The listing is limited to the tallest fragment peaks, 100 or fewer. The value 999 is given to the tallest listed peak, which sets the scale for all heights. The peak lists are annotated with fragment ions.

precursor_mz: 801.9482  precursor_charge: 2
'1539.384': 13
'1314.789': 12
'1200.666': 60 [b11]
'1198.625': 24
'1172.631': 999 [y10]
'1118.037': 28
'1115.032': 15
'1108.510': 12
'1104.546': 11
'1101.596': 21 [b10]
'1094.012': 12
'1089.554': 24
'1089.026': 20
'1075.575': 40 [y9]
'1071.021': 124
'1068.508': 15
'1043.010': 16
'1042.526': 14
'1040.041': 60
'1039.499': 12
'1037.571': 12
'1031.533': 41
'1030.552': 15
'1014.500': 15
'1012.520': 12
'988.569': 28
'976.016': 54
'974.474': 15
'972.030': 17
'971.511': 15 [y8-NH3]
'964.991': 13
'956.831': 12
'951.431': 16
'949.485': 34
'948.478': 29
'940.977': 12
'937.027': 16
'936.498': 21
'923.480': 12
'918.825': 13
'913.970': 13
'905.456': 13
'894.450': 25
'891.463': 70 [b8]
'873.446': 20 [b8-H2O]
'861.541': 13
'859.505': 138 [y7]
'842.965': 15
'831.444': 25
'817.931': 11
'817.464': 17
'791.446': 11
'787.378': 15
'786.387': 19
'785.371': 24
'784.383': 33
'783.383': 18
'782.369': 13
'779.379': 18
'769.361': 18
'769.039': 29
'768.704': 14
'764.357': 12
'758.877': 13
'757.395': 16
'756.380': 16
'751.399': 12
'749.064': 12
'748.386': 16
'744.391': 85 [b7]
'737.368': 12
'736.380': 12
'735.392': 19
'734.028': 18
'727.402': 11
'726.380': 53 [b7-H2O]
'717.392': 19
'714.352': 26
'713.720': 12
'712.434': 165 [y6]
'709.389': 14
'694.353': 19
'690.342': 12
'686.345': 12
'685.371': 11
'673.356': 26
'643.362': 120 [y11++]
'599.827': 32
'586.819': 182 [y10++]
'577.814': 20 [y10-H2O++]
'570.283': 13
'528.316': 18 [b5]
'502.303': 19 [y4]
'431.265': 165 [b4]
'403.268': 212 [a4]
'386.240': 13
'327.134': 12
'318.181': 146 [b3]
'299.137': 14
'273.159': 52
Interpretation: LGFLPSEFPLVLDR
Reliability: very strong, 99%
Alternative assignments: -
Modified residues: none
Precursor mass error: +0.1 ppm
Share of listed intensity explained: 61%
Observed mass: 1601.882 Da

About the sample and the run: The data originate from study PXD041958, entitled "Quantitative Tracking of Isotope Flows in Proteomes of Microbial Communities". Experimental condition: organism: acid mine drainage microbial community; material: biofilm; time: time point 0; setting: laboratory bioreactor, 40 °C, aerobic. Peptides were produced with trypsin as the protease. Fragment spectra were generated by CID and measured on LTQ Orbitrap Velos.